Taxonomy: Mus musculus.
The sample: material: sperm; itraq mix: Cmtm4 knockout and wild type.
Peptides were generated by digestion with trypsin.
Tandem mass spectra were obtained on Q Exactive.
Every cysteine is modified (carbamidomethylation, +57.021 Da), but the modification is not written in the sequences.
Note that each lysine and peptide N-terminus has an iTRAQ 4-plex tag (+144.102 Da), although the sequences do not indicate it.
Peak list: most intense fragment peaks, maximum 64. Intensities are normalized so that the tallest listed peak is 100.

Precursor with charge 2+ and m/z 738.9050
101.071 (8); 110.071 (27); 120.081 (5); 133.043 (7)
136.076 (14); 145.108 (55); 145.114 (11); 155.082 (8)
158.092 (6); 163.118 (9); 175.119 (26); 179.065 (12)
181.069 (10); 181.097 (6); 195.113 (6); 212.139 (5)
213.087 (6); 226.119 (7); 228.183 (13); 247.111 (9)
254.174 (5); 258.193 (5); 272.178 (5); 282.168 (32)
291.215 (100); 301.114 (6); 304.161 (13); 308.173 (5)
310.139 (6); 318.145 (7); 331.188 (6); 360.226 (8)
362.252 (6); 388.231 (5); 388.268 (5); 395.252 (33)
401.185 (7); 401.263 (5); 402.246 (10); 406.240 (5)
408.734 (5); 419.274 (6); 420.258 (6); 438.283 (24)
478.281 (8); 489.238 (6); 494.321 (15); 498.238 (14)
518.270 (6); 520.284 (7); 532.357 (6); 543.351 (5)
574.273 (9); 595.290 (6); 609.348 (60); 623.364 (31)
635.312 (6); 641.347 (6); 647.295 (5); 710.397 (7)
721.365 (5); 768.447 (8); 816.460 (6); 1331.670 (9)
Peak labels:
* 291.215 = y1 +K
* 419.274 = y2 +Q
* 532.357 = y3 +L
* 331.188 = b1 +W
* 574.273 = b3 +QD
* 401.263 = y2-H2O
* 402.246 = y2-NH3
* 101.071 = Q immonium
* 145.108 = whole tag
Candidate: WQDAQATLQK 98%
Molecular formula: C60[13C]6H105N17[15N]2O19 | Precursor mass error: -1.5 ppm | Intensity explained: 26% | Cleavages seen: 5 of 9 | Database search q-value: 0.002 | Source protein: Sorting nexin-1 (Snx1, Q9WV80) | Protein positions: 420-429 | Species: Mus musculus